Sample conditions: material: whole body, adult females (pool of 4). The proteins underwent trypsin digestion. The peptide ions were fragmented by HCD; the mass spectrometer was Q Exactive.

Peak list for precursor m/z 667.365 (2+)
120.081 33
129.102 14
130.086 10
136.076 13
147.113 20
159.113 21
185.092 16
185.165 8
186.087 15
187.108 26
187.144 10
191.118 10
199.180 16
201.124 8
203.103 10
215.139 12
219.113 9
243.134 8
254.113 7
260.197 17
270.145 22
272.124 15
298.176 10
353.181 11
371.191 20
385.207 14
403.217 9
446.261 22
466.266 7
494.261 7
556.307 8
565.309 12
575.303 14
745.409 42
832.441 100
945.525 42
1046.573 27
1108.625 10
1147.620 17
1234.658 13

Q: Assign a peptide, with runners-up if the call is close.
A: VSTTLSGLEGELK (99%)

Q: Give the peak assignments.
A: 832.441: y(8)+, 745.409: y(7)+, 945.525: y(9)+, 1046.573: y(10)+, 187.108: b(2)+, 270.145: b(3)-H2O+, 446.261: y(4)+, 159.113: a(2)+, 147.113: y(1)+, 371.191: b(4)-H2O+, 1147.620: y(11)+, 260.197: y(2)+, 185.092: int. TT-H2O, 129.102: y(1)-H2O+, 575.303: y(5)+, 1234.658: y(12)+, 215.139: int. TL, 565.309: y(11)-H2O++, 203.103: int. TT, 187.144: int. TL-CO, 130.086: y(1)-NH3+, 403.217: int. STTL, 201.124: int. LS, 243.134: int. LE

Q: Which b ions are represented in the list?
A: b2.

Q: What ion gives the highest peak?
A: m/z 832.441 is labelled y(8)+, which refers to the last 8 residues (SGLEGELK), charge 1+.

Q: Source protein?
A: arginine kinase (PSYICH_LOCUS4145, A0A9P0CNS8), residues 152 to 164.